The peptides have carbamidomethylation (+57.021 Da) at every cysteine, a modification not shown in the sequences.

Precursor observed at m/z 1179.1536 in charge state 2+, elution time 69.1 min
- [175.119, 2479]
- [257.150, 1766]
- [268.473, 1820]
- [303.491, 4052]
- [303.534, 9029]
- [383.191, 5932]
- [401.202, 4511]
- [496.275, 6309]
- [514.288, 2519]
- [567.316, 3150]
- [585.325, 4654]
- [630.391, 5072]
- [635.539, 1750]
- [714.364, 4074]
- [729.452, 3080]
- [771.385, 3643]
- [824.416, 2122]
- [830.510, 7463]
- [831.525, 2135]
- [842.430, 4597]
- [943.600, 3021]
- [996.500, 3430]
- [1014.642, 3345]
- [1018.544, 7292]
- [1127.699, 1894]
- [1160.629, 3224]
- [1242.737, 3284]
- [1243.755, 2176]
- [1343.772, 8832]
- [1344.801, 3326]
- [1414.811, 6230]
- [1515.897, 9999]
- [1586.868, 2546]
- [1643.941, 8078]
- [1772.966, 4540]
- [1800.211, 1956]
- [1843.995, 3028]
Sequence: (+42.01)-LTGSLAEGATATDLALTVTQILR, 90%
Modifications: acetylation on the N-terminus | Calculated monoisotopic mass: 2356.2850 Da | Explained intensity: 75% | Bond coverage: 17 of 22 | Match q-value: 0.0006 | Protein: Aconitate hydratase (acnA, A0ABT6TQS6) | Location: 255-277 | Measured neutral mass: 2356.293 Da
Peak assignments: 175.119 = y(1), 257.150 = b(2), 383.191 = b(4)-H2O, 401.202 = b(4), 496.275 = b(5)-H2O, 514.288 = b(5), 567.316 = b(6)-H2O, 585.325 = b(6), 630.391 = y(5), 714.364 = b(7), 729.452 = y(6), 771.385 = b(8), 824.416 = b(9)-H2O, 830.510 = y(7), 842.430 = b(9), 943.600 = y(8), 996.500 = b(11)-H2O, 1014.642 = y(9), 1127.699 = y(10), 1242.737 = y(11), 1343.772 = y(12), 1414.811 = y(13), 1515.897 = y(14), 1643.941 = y(16), 1772.966 = y(17), 1843.995 = y(18)

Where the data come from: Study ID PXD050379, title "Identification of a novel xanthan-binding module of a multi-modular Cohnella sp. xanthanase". The sample comes from Cohnella sp. Sample conditions: strain: 56 VKM B-36720; genome: JAZDQE000000000; material: culture supernatant (secretome); extract: in-gel tryptic digest. enzyme=trypsin. The measurements used Q Exactive HF as the mass spectrometer and HCD for fragmentation.